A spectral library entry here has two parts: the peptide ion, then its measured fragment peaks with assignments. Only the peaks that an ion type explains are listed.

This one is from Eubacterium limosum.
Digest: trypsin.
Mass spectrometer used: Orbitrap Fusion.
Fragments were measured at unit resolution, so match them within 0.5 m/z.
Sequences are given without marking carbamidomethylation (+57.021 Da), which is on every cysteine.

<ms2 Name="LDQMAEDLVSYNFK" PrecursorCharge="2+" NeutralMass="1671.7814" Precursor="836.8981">
<mzs>357.10 408.19 488.25 559.19 571.21 572.32 658.30 659.24 688.31 757.37 758.37 803.28 827.59 870.39 899.31 916.25 985.40 986.43 997.36 1015.41 1016.37 1084.43 1102.43 1103.50 1114.46 1115.40 1185.48 1186.50 1247.49 1265.40 1316.55 1317.55 1379.62 1526.60</mzs>
<intensities>6 16 4 8 26 7 100 30 10 24 8 5 16 11 5 16 21 8 12 60 27 8 9 4 27 10 17 10 9 11 9 5 8 5</intensities>
<assignment>"b(3)" "y(3)" "b(4)" "b(5)" "y(4)" "y(4) isotope" "y(5)" "y(5) isotope" "b(6)" "y(6)" "y(6) isotope" "b(7)" "prec-H2O 2+" "y(7)" "b(8)-NH3" "b(8)" "y(8)" "y(8) isotope" "b(9)-H2O" "b(9)" "b(9) isotope" "b(10)-H2O" "b(10)" "b(10) isotope" "y(9)" "y(9) isotope" "y(10)" "y(10) isotope" "b(11)-H2O" "b(11)" "y(11)" "y(11) isotope" "b(12)" "b(13)"</assignment>
</ms2>
Probability correct: 0.99

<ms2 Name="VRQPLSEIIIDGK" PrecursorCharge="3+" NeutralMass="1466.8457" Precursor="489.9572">
<mzs>204.06 273.22 297.68 319.21 329.78 341.23 384.28 432.21 433.29 437.90 462.34 484.05 518.97 545.29 546.34 575.46 594.27 632.97 658.38 659.51 787.52 810.43 874.45 875.45 923.57</mzs>
<intensities>14 6 12 9 15 10 8 39 9 13 100 50 49 63 16 13 10 12 18 7 5 15 21 8 7</intensities>
<assignment>"y(2)" "y(5) 2+" "b(5) 2+" "y(3)" "y(6) 2+" "b(6) 2+" "b(3)" "y(4)" "y(4) isotope" "y(8) 2+" "b(8) 2+" "prec-H2O 3+" "b(9) 2+" "y(5)" "y(5) isotope" "b(10) 2+" "b(5)" "b(11) 2+" "y(6)" "y(6) isotope" "y(7)" "b(7)" "y(8)" "y(8) isotope" "b(8)"</assignment>
</ms2>
Probability correct: 0.99